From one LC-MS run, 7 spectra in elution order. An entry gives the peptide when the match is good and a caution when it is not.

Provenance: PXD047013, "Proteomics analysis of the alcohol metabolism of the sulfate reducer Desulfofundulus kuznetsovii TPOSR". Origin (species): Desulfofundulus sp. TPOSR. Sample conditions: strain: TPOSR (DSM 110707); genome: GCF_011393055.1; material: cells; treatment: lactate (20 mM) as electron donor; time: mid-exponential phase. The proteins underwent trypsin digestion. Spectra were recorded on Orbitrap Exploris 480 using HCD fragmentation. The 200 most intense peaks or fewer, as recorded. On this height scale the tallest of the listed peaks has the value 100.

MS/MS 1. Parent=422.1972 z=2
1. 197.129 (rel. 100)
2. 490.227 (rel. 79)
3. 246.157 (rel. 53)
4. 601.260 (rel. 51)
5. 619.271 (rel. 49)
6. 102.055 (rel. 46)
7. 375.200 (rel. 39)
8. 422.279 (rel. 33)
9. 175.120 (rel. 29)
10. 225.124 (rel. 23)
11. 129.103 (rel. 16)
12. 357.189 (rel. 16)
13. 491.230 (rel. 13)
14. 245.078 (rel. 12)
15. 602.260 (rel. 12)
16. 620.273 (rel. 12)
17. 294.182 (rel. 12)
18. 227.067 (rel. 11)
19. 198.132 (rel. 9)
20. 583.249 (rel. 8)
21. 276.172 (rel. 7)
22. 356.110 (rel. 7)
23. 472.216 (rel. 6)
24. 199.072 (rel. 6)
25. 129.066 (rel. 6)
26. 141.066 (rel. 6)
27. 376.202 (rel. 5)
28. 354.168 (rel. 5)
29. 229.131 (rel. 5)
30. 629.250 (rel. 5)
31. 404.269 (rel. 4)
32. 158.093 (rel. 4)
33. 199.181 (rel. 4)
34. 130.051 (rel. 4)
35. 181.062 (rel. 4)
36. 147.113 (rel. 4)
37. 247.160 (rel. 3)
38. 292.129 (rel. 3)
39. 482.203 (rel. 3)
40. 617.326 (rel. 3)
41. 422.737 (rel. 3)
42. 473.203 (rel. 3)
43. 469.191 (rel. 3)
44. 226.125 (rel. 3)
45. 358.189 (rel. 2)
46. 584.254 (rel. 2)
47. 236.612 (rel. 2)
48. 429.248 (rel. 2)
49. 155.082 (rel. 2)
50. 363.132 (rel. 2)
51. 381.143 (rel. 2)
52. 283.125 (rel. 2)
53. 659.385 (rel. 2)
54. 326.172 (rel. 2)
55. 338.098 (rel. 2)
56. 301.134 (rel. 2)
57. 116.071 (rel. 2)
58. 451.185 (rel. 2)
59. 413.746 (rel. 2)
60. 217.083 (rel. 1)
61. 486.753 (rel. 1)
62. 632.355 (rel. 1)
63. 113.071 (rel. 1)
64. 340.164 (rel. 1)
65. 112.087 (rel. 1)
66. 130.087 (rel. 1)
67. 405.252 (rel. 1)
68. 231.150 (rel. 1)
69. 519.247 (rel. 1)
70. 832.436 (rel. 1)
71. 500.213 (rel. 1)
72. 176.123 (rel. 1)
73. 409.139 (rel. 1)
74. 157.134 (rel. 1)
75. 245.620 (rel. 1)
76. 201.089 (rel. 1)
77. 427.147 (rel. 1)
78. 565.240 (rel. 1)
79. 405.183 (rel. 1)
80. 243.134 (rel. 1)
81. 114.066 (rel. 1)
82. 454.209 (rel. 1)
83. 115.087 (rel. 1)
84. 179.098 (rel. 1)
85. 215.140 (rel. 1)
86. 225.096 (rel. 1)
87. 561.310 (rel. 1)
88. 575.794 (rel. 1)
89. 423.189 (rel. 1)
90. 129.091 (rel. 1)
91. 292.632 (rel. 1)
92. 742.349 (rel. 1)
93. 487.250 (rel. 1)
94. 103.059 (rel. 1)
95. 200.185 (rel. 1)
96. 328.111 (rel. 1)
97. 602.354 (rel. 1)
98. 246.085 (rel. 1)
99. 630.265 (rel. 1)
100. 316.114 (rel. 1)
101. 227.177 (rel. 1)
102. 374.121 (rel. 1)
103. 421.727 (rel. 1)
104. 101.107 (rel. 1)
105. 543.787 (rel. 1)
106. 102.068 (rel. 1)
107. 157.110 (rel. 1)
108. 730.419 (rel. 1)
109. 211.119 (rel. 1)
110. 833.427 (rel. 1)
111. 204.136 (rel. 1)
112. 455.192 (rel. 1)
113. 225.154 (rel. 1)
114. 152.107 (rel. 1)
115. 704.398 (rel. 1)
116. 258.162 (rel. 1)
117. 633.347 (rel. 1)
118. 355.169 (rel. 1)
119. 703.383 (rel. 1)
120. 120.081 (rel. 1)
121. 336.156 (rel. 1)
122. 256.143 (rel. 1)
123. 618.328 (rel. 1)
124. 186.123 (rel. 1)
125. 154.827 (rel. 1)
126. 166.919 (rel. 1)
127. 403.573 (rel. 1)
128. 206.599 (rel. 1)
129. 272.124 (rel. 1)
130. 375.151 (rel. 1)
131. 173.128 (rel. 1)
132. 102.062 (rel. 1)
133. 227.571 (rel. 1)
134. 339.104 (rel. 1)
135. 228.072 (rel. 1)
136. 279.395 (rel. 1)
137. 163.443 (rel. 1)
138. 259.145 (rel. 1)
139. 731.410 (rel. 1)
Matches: {"ELE(-18.01)DEAR": "85%"}
Modified residues: dehydration on E3
Molecular formula: C34H54N10O15
Cleavages seen: 5 of 6
Fragment matches: 102.055 = a1, 103.059 = a1+i, 112.087 = immonium R-NH3, 157.110 = y1-H2O, 158.093 = y1-NH3, 175.120 = y1, 176.123 = y1+i, 199.072 = int(E(-18.01)D-CO), 201.089 = int(EA), 215.140 = a2, 217.083 = int(DE-CO), 225.124 = b2-H2O, 227.067 = int(E(-18.01)D), 228.072 = int(E(-18.01)D)+i, 229.131 = y2-NH3, 236.612 = y4-H2O²⁺, 243.134 = b2, 245.078 = int(DE), 245.620 = y4²⁺, 246.157 = y2, 247.160 = y2+i, 292.129 = y5-H2O²⁺, 292.632 = y5-H2O²⁺+i, 301.134 = y5²⁺, 316.114 = int(DEA), 326.172 = a3, 336.156 = b3-H2O, 338.098 = int(E(-18.01)DE-H2O), 339.104 = int(E(-18.01)DE-H2O)+i, 354.168 = b3, 355.169 = b3+i, 356.110 = int(E(-18.01)DE), 357.189 = y3-H2O, 358.189 = y3-H2O+i, 375.200 = y3, 376.202 = y3+i, 427.147 = int(E(-18.01)DEA), 451.185 = b4-H2O, 469.191 = b4, 472.216 = y4-H2O, 473.203 = y4-NH3, 490.227 = y4, 491.230 = y4+i, 583.249 = y5-H2O, 584.254 = y5-H2O+i, 601.260 = y5, 602.260 = y5+i

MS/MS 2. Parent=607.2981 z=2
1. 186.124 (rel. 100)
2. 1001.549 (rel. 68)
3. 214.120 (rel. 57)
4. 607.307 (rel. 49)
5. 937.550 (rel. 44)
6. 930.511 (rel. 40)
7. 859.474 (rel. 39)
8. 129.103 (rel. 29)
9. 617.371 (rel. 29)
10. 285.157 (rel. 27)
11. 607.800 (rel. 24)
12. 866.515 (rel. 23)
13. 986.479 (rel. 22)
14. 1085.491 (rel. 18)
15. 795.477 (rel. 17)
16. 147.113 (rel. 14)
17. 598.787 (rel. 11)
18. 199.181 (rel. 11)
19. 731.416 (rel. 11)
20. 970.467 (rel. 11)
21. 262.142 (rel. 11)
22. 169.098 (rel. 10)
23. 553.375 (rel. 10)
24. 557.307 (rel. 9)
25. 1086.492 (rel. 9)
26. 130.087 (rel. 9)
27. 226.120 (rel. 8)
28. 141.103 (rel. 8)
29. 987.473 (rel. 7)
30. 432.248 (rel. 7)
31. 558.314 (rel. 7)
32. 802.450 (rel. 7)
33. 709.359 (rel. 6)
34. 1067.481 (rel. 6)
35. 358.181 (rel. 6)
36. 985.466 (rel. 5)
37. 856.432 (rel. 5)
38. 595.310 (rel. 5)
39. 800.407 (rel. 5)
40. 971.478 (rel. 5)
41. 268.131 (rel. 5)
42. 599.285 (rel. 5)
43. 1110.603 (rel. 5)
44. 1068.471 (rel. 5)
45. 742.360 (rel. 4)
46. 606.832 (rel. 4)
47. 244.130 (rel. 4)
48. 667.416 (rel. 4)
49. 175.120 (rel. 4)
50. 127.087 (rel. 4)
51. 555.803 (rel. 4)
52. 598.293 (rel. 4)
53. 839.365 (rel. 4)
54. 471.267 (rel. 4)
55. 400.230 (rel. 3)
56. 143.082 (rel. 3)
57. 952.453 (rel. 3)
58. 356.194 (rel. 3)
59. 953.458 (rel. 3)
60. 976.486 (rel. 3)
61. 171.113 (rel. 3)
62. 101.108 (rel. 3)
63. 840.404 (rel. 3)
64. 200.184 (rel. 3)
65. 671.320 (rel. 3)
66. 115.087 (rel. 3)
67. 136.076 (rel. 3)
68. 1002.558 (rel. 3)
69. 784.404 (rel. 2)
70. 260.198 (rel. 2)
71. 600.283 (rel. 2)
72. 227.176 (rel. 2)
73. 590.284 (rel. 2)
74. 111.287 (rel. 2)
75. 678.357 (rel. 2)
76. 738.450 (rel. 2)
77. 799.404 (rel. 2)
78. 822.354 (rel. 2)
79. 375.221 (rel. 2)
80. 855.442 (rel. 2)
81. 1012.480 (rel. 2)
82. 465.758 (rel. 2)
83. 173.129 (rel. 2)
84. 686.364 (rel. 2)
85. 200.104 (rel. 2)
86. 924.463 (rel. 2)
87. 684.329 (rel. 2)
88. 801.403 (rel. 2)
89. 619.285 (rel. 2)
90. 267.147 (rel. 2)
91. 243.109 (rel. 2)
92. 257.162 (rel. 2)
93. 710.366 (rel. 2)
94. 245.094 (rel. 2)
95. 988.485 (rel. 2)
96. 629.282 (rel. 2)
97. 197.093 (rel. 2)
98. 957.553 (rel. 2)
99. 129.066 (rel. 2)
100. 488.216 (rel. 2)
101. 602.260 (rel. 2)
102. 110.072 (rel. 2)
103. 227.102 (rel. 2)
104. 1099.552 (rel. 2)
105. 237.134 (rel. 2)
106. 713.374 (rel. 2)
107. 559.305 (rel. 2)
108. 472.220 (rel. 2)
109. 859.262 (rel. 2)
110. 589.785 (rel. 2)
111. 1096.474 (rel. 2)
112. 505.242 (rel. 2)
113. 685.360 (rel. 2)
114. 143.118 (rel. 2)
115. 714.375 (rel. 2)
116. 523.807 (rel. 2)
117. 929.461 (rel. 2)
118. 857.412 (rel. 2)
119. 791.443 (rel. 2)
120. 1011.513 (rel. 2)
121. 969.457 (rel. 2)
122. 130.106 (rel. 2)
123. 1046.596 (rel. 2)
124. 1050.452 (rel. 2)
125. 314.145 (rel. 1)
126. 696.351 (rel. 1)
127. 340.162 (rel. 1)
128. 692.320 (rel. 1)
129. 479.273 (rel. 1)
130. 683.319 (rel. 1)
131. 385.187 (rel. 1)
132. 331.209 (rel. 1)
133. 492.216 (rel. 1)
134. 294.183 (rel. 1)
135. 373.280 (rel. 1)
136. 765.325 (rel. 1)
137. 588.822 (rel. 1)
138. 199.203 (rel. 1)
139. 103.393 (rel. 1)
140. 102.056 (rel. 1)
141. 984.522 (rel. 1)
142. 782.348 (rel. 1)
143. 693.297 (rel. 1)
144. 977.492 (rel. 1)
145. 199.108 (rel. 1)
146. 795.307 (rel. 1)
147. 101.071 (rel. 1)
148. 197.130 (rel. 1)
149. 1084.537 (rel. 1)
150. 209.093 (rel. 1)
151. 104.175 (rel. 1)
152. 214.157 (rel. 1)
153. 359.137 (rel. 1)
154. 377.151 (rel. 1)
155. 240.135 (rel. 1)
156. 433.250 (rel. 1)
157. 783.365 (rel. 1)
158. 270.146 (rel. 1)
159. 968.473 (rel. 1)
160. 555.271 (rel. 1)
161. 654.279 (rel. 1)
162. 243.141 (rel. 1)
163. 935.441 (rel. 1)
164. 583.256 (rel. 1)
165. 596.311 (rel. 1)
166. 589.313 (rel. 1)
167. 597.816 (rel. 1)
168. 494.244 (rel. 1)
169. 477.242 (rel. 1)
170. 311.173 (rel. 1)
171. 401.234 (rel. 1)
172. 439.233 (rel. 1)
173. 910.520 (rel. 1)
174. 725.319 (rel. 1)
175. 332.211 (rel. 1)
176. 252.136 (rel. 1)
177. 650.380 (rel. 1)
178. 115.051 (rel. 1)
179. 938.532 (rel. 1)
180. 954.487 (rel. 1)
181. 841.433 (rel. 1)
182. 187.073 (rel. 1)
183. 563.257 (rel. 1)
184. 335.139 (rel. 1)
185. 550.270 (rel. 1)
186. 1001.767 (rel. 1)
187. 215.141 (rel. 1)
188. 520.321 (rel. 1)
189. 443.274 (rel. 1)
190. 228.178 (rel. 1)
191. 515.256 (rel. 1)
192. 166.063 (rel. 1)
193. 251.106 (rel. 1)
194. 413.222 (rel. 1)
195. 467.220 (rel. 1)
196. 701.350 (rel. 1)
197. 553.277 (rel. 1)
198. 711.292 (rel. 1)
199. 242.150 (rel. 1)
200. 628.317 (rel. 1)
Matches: {"KN(+0.98)NFNYGLDK": "99%"}
Modified residues: deamidation on N2
Molecular formula: C54H80N14O18
Cleavages seen: 9 of 9
Fragment matches: 101.108 = a1, 129.103 = y1-H2O, 130.087 = y1-NH3, 130.106 = y1-H2O+i, 136.076 = immonium Y, 147.113 = y1, 226.120 = b2-H2O, 227.102 = b2-NH3, 244.130 = b2, 262.142 = y2, 340.162 = b3-H2O, 375.221 = y3, 432.248 = y4, 433.250 = y4+i, 488.216 = b4-NH3, 505.242 = b4, 595.310 = y5, 596.311 = y5+i, 598.293 = precursor-H2O²⁺, 598.787 = precursor-NH3²⁺, 599.285 = precursor-NH3²⁺+i, 602.260 = b5-NH3, 619.285 = b5, 692.320 = y6-NH3, 709.359 = y6, 710.366 = y6+i, 765.325 = b6-NH3, 782.348 = b6, 822.354 = b7-NH3, 839.365 = b7, 856.432 = y7, 924.463 = a8, 952.453 = b8, 953.458 = b8+i, 970.467 = y8, 971.478 = y8+i, 1050.452 = b9-NH3, 1067.481 = b9, 1068.471 = y9-NH3, 1085.491 = y9, 1086.492 = y9+i

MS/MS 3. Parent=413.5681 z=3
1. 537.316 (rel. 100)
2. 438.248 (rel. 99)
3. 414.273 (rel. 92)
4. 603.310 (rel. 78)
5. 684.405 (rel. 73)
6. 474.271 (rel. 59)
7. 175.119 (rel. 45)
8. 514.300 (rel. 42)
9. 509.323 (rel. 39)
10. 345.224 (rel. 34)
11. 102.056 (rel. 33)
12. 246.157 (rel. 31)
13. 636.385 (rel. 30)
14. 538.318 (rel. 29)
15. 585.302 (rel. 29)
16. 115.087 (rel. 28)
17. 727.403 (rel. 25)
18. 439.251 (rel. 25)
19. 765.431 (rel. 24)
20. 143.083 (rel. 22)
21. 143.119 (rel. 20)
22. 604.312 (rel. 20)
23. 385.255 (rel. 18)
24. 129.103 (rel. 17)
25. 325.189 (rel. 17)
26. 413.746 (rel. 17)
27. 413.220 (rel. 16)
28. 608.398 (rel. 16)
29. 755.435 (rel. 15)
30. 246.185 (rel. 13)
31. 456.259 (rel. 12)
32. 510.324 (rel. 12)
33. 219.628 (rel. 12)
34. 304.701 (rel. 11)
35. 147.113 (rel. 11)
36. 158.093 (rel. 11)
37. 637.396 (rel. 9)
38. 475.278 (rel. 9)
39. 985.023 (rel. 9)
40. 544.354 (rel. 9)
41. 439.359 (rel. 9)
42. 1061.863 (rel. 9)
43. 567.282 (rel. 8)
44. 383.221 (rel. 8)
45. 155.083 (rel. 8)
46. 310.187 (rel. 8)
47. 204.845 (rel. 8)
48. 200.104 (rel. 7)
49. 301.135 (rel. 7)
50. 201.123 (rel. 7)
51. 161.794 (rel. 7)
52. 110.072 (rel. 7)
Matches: {"(-18.01)-EGLRVVEEVAR": "65%"}
Fragment matches: 102.056 = immonium E, 158.093 = y1-NH3, 175.119 = y1, 219.628 = b4²⁺, 246.157 = y2, 310.187 = b6-NH3²⁺, 345.224 = y3, 383.221 = b7²⁺, 438.248 = b4, 439.251 = b4+i, 456.259 = y4-H2O, 474.271 = y4, 475.278 = y4+i, 509.323 = a5, 510.324 = a5+i, 537.316 = b5, 538.318 = b5+i, 585.302 = y5-H2O, 603.310 = y5, 604.312 = y5+i, 636.385 = b6, 765.431 = b7

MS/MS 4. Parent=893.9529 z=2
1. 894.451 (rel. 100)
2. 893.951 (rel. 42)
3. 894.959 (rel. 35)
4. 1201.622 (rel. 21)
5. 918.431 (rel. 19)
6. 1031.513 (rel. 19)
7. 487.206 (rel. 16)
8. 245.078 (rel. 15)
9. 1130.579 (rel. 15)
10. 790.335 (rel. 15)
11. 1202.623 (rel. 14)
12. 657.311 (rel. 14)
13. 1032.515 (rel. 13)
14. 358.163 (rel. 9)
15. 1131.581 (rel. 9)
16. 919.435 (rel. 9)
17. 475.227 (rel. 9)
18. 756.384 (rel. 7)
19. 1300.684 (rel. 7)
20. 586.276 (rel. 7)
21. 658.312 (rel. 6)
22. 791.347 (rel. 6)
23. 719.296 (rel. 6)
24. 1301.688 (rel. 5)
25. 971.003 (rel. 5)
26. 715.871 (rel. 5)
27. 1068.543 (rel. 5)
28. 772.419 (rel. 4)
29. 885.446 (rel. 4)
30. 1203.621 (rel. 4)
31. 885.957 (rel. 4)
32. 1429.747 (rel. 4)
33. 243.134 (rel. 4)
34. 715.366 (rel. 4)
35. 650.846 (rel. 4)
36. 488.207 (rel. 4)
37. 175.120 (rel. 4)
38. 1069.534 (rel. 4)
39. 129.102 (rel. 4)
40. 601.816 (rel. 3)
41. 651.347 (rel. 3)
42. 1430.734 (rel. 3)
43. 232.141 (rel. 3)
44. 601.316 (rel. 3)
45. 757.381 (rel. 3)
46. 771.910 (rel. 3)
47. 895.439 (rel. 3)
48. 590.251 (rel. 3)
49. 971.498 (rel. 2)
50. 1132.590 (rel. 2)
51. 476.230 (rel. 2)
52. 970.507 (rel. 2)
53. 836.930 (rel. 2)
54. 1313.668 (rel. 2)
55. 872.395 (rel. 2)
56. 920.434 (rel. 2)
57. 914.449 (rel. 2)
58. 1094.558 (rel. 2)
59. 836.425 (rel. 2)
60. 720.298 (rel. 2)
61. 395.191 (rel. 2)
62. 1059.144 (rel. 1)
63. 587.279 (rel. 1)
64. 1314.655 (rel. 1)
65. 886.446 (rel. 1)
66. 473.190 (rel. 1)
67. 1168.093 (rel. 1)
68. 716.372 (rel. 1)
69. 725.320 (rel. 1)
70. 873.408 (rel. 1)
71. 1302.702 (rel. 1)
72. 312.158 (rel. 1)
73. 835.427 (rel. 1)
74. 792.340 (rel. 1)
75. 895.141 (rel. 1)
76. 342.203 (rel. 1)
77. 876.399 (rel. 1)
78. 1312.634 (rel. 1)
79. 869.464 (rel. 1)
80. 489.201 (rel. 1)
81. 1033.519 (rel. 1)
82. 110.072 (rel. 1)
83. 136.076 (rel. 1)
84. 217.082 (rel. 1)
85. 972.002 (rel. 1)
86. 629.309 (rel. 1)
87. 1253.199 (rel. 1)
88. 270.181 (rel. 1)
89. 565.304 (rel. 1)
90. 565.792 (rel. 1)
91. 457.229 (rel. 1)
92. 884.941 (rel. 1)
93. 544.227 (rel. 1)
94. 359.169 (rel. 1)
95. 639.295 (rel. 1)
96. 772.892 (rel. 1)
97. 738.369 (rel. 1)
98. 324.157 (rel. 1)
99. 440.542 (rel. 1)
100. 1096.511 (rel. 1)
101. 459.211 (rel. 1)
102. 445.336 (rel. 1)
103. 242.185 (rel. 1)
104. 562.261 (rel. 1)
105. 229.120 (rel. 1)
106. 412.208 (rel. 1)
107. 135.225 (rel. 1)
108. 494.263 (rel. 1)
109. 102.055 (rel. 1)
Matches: {"DEIEVAVIKAEDNEGR": "99%"}
Modified residues: none
Molecular formula: C74H123N21O30
Cleavages seen: 14 of 15
Fragment matches: 102.055 = immonium E, 175.120 = y1, 217.082 = a2, 229.120 = int(EV), 232.141 = y2, 243.134 = int(EI), 245.078 = b2, 270.181 = int(VAV), 342.203 = int(IEV), 358.163 = b3, 359.169 = b3+i, 459.211 = a4, 475.227 = y4, 476.230 = y4+i, 487.206 = b4, 488.207 = b4+i, 565.792 = y10²⁺, 586.276 = b5, 587.279 = b5+i, 590.251 = y5, 601.316 = y11²⁺, 601.816 = y11²⁺+i, 639.295 = b6-H2O, 650.846 = y12²⁺, 651.347 = y12²⁺+i, 657.311 = b6, 658.312 = b6+i, 715.366 = y13²⁺, 715.871 = y13²⁺+i, 716.372 = y13²⁺+2i, 719.296 = y6, 720.298 = y6+i, 738.369 = b7-H2O, 756.384 = b7, 757.381 = b7+i, 771.910 = y14²⁺, 790.335 = y7, 836.425 = y15²⁺, 836.930 = y15²⁺+i, 869.464 = b8, 884.941 = precursor-H2O²⁺, 885.446 = precursor-NH3²⁺, 893.951 = precursor²⁺, 918.431 = y8, 919.435 = y8+i, 920.434 = y8+2i, 1031.513 = y9, 1032.515 = y9+i, 1033.519 = y9+2i, 1130.579 = y10, 1131.581 = y10+i, 1132.590 = y10+2i, 1201.622 = y11, 1202.623 = y11+i, 1203.621 = y11+2i, 1300.684 = y12, 1301.688 = y12+i, 1302.702 = y12+2i, 1429.747 = y13

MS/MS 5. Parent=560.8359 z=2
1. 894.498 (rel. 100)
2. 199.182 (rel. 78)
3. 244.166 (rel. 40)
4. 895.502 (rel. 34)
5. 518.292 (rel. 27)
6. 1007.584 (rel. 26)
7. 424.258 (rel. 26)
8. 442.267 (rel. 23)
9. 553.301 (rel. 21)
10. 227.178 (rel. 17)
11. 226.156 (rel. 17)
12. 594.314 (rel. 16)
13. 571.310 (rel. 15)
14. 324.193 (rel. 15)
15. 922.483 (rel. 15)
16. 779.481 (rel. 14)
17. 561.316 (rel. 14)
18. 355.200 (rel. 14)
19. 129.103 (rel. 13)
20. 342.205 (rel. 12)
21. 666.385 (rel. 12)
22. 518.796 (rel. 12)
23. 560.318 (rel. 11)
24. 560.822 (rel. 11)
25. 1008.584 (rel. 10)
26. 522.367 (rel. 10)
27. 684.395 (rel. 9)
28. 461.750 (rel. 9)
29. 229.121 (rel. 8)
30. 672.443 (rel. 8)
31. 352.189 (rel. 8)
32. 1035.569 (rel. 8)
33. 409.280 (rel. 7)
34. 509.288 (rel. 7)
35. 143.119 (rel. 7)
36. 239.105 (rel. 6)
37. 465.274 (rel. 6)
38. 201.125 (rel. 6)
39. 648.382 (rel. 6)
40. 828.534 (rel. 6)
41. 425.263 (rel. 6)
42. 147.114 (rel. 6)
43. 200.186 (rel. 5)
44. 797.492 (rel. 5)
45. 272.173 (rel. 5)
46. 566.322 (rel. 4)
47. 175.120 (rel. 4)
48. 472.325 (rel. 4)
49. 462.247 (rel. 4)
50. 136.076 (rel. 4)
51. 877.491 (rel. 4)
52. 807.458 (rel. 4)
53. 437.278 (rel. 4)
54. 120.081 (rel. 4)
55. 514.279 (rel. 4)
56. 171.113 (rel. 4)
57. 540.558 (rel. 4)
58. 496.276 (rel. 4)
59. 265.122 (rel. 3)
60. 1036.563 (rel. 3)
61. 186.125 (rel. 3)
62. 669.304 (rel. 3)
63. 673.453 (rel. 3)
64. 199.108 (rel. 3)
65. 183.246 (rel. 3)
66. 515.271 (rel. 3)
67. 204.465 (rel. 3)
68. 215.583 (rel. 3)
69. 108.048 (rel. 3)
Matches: none found

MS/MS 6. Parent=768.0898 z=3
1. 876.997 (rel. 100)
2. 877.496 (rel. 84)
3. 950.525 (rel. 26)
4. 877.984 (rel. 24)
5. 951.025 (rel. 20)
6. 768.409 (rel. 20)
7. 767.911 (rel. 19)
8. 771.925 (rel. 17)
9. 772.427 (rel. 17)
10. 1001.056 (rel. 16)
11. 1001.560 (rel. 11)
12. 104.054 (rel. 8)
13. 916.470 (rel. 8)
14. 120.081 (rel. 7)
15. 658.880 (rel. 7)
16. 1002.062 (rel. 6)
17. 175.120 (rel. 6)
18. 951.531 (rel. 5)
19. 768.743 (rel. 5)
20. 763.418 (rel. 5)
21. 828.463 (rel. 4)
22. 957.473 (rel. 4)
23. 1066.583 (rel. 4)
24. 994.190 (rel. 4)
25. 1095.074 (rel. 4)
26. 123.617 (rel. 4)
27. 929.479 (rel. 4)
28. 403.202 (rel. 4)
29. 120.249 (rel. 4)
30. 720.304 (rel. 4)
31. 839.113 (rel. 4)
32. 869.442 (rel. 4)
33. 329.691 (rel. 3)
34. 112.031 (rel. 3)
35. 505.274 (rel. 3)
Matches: {"LGMTFPLPQ(+0.98)GLIRQFAAGVER": "90%", "LGMTFPLPQGLIRQ(+0.98)FAAGVER": "5%"}
Same sequence; the site is what is uncertain.
Modified residues: deamidation on Q9
Molecular formula: C105H168N28O28S
Cleavages seen: 10 of 20
Fragment matches under the best match: 104.054 = immonium M, 120.081 = immonium F, 175.120 = y1, 403.202 = b4, 658.880 = y12²⁺, 763.418 = y14-NH3²⁺, 771.925 = y14²⁺, 772.427 = y14²⁺+i, 828.463 = y15²⁺, 876.997 = y16²⁺, 877.496 = y16²⁺+i, 877.984 = b16-NH3²⁺, 950.525 = b18²⁺, 951.025 = b18²⁺+i, 951.531 = b18²⁺+2i, 1001.056 = y18²⁺, 1001.560 = y18²⁺+i, 1002.062 = y18²⁺+2i, 1066.583 = y19²⁺, 1095.074 = y20²⁺

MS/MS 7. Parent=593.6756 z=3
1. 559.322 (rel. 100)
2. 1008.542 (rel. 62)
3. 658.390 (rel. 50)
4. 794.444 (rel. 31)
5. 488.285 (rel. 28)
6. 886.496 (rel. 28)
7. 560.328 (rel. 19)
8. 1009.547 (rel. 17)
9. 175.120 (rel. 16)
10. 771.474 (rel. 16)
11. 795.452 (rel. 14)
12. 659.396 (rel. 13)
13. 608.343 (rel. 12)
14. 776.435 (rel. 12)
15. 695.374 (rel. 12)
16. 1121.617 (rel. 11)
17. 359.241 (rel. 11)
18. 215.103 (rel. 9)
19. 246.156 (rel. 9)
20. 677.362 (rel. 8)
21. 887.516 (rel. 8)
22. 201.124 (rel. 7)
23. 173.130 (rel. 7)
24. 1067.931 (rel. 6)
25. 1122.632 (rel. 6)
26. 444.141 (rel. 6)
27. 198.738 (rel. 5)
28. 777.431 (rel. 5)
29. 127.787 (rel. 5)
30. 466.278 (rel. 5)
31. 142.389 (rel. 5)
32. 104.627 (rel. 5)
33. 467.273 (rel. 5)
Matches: {"VPTPNVSVVDLVAELAR": "98%"}
Modified residues: none
Molecular formula: C79H135N21O25
Cleavages seen: 11 of 16
Fragment matches: 175.120 = y1, 215.103 = int(VD), 246.156 = y2, 359.241 = y3, 488.285 = y4, 559.322 = y5, 560.328 = y5+i, 608.343 = b6, 658.390 = y6, 659.396 = y6+i, 677.362 = b7-H2O, 695.374 = b7, 771.474 = y7, 776.435 = b8-H2O, 794.444 = b8, 795.452 = b8+i, 886.496 = y8, 1008.542 = b10, 1009.547 = b10+i, 1121.617 = b11